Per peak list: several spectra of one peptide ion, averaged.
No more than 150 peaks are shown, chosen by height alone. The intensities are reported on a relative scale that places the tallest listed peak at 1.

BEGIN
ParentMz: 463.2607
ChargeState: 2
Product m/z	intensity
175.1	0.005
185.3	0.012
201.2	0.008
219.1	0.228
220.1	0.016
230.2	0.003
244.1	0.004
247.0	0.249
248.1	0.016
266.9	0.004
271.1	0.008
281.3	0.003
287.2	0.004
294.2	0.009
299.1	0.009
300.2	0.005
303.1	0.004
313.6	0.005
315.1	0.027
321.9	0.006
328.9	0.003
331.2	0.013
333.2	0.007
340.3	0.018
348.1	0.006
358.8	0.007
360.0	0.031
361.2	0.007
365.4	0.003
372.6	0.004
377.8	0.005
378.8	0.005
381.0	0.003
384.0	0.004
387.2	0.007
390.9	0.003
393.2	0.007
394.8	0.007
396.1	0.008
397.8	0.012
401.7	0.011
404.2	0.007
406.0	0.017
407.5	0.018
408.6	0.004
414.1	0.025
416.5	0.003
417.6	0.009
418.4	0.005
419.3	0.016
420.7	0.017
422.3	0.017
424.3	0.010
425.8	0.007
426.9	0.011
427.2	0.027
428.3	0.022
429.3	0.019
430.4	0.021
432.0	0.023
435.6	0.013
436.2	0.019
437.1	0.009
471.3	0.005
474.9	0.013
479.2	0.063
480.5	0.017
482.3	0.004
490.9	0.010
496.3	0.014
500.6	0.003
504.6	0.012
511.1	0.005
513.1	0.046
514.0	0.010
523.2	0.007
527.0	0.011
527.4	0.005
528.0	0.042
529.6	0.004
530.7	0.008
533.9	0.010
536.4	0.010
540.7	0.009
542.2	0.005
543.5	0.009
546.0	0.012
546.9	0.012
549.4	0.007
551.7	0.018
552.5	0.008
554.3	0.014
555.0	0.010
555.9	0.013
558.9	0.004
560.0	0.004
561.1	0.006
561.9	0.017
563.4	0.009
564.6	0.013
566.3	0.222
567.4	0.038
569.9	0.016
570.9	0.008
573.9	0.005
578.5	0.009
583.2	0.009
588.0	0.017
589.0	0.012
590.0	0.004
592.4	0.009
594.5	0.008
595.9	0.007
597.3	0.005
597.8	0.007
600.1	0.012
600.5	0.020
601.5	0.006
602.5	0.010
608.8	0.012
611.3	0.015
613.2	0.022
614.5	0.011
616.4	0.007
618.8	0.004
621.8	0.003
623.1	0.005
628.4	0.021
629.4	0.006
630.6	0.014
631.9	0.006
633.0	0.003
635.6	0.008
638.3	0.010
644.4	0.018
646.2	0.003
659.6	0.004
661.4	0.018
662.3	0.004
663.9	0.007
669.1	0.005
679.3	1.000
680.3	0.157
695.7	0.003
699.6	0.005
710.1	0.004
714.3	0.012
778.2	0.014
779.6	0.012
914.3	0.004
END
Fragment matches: y5 at 479.2 | y6 at 566.3 | y7 at 679.3 | b2 at 247.0 | b3 at 360.0 | a2 at 219.1 | y6 iso1 at 567.4 | y7 iso1 at 680.3
Suggested sequence: FVISGGAFK
How sure: near certain, 99%
Modifications: none
Molecular formula: C45H68N10O11
Calculated mass: 924.5069 Da
Backbone bonds with an ion: 3 of 8
Protein: Putative uncharacterized oxidoreductase C1773.04 (SPBC1773.04, O94563)
Location: 261-269
Protein's organism: Schizosaccharomyces pombe
Order not fixed by the main ion series: F1-V2, G5-K9

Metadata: Taxon: Schizosaccharomyces pombe. MS2 fragmentation method: CID. The fragment scans are low resolution (about ±0.5 m/z).